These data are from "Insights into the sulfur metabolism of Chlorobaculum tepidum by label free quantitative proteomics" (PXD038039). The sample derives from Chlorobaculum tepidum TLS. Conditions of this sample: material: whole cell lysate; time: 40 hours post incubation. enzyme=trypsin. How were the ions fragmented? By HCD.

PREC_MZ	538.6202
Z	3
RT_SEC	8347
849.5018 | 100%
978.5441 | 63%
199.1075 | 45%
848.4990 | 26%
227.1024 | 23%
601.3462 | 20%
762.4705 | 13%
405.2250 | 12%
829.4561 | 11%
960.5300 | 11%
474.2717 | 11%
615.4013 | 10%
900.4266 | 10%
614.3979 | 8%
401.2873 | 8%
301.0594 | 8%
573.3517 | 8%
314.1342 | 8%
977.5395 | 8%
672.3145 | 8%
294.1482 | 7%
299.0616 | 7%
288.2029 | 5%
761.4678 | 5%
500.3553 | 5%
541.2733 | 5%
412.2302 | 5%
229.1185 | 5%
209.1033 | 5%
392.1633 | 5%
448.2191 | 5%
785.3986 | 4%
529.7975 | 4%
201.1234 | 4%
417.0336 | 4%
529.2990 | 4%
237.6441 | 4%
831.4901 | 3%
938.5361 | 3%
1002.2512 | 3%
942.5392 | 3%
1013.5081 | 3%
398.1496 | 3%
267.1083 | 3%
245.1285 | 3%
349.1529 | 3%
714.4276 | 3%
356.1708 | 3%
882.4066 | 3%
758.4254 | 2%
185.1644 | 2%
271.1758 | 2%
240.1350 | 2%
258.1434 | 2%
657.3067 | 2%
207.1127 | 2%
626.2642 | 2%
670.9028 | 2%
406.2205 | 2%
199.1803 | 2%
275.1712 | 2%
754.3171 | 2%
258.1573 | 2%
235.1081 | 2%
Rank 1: TRFPVIDLMEHQK (very high)
Chemical formula: C72H116N20O20S
Error: -0.5 ppm
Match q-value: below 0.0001
Source protein: CTP synthase (pyrG, P59040)
Taxon: Chlorobaculum tepidum
Observed mass: 1612.839 Da
Interpreted peaks: y2-NH3 = 258.1434 | b2 = 258.1573 | y2 = 275.1712 | b3 = 405.2250 | y3 = 412.2302 | y4 = 541.2733 | a5 = 573.3517 | b5 = 601.3462 | y5 = 672.3145 | b6 = 714.4276 | y6 = 785.3986 | b7 = 829.4561 | y7-H2O = 882.4066 | y7 = 900.4266 | b8 = 942.5392 | y8 = 1013.5081